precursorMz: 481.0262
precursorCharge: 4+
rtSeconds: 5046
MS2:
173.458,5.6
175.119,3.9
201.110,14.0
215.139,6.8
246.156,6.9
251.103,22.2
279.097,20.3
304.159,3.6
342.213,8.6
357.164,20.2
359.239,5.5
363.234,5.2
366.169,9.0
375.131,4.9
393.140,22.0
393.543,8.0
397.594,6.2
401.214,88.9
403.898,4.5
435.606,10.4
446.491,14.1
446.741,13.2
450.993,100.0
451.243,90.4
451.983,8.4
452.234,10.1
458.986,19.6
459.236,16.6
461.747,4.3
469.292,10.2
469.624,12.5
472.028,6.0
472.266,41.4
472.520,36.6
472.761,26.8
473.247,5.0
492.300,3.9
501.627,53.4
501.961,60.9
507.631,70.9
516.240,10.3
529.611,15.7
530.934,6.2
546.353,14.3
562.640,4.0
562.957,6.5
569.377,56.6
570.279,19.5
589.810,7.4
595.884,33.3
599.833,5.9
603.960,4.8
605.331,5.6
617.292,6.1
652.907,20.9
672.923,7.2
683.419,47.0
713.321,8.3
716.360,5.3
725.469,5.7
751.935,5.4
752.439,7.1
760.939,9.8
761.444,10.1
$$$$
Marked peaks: {"175.12": "y1 +R", "304.16": "y2 +E", "401.21": "y3 +P", "201.11": "y3^2", "516.24": "y4 +D", "617.29": "y5 +T", "366.17": "y6^2 +N", "725.47": "b6", "363.23": "b6^2", "546.35": "b10^2", "595.88": "b11^2 +V", "397.59": "b11^3", "652.91": "b12^2 +N", "435.61": "b12^3", "469.29": "b13^3 +T", "760.94": "b14^2 +D", "507.63": "b14^3", "713.32": "y6-H2O", "357.16": "y6-H2O^2", "589.81": "y11-H2O^2", "751.94": "b14-H2O^2", "469.62": "b13^3 isotope", "752.44": "b14-H2O^2 isotope", "761.44": "b14^2 isotope"}
Possible sequences: {"VLDRLKPVIGVNTDPER": "99%"}
Error: -1.9 ppm
Backbone bonds with an ion: 8 of 16
Protein: NAD kinase 2, mitochondrial (Nadk2, Q8C5H8)
Neutral mass: 1920.076 Da
Order taken from the database: V1-K6, P7-G10

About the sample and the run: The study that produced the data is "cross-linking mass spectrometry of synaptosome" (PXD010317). Organism: Mus musculus. Cross-linking mass spectrometry with the MS-cleavable cross-linker DSSO was used to map protein-protein interactions and complex architecture in synaptosome and microsome fractions from mouse hippocampus and cerebellum. Each preparation was fractionated by strong cation exchange and the later, higher-charged fractions were analysed by LC-MS. Sample conditions: run type: fraction series; strain: C57BL/6; material: hippocampus; extract: synaptosome fraction; treatment: DSSO cross-linking; fraction: SCX fraction 19. The digesting enzyme was trypsin. Fragmentation was carried out by CID, with LTQ Orbitrap Elite as the instrument.